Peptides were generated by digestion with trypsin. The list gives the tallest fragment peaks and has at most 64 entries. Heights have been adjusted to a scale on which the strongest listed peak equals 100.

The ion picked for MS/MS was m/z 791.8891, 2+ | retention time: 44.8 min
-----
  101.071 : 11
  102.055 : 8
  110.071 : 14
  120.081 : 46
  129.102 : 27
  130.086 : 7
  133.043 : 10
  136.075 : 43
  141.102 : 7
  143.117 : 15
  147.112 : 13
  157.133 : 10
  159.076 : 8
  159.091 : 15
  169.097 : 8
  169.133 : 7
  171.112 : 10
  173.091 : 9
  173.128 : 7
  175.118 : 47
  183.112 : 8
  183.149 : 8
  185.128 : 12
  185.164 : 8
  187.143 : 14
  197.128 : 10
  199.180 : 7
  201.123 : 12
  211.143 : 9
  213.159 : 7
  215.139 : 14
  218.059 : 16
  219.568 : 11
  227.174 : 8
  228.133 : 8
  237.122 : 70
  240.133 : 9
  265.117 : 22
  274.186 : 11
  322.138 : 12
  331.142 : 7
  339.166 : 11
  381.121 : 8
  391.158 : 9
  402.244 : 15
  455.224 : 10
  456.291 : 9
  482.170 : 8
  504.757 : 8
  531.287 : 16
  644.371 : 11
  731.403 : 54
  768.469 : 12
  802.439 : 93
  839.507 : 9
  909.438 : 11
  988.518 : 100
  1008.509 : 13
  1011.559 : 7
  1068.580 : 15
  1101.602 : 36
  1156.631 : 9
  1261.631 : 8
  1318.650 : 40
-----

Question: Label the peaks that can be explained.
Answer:
y_1 175.118
y_2 274.186
y_3 402.244
y_4 531.287
y_5 644.371
y_6 731.403
y_7 802.439
y_8 988.518
y_9 1101.602
y_10 1261.631
y_11 1318.650
b_2 265.117
b_3 322.138
b_4 482.170
a_2 237.122
int. AS 159.076
int. SI-CO 173.128
int. SI-H2O 183.112
int. SI 201.123
int. GC[Carbamidomethyl] 218.059
int. QV 228.133
int. GC[Carbamidomethyl]L 331.142
int. YGC[Carbamidomethyl] 381.121
imm Q 101.071
imm E 102.055
imm C(cam) 133.043
imm Y 136.075
imm W 159.091

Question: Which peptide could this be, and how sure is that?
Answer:
1) TYGC[Carbamidomethyl]LWASIEQVR 0.99